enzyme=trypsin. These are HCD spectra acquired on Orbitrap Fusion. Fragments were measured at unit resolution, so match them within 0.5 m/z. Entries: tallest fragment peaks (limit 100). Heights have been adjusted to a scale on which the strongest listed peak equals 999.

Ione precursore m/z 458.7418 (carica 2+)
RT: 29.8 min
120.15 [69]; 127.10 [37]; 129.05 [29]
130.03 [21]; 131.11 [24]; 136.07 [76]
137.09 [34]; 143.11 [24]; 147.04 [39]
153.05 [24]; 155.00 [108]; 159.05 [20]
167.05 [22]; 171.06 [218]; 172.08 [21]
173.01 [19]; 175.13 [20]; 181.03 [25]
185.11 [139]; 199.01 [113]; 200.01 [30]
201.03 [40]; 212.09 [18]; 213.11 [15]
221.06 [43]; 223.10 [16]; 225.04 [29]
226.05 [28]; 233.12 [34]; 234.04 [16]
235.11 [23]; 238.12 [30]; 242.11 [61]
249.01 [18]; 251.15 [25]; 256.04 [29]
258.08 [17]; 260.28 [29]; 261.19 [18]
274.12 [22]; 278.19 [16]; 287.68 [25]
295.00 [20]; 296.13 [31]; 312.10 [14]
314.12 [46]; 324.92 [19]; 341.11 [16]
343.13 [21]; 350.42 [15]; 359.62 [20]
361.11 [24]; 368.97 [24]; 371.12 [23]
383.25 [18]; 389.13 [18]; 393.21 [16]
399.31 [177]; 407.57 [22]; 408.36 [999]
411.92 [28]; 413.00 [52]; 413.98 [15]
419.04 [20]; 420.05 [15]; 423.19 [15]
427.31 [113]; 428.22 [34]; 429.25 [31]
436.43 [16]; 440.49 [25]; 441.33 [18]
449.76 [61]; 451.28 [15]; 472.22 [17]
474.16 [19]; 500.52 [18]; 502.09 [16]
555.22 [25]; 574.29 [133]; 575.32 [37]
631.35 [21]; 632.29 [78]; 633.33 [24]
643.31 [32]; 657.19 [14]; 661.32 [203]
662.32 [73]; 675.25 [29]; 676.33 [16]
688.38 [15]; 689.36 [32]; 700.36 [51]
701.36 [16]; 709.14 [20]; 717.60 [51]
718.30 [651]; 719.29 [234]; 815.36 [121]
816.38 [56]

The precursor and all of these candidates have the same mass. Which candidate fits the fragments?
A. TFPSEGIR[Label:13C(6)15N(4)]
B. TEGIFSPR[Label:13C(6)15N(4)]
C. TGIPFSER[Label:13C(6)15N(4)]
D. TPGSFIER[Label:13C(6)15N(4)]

Selected: D, TPGSFIER[Label:13C(6)15N(4)]. Matched b and y fragment ions: 4 for A, 5 for B, 6 for C and 13 for D.

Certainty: very strong
Peak assignments:
167.05	y_1-H2O
171.06	a_2
181.03	b_2-H2O
185.11	y_1
199.01	b_2
238.12	b_3-H2O
256.04	b_3
296.13	y_2-H2O
314.12	y_2
343.13	b_4
399.31	y_7-H2O^2
408.36	y_7^2
427.31	y_3
428.22	y_3 iso1
574.29	y_4
643.31	y_5-H2O
661.32	y_5
662.32	y_5 iso1
700.36	y_6-H2O
701.36	y_6-H2O iso1
718.30	y_6
719.29	y_6 iso1
815.36	y_7
816.38	y_7 iso1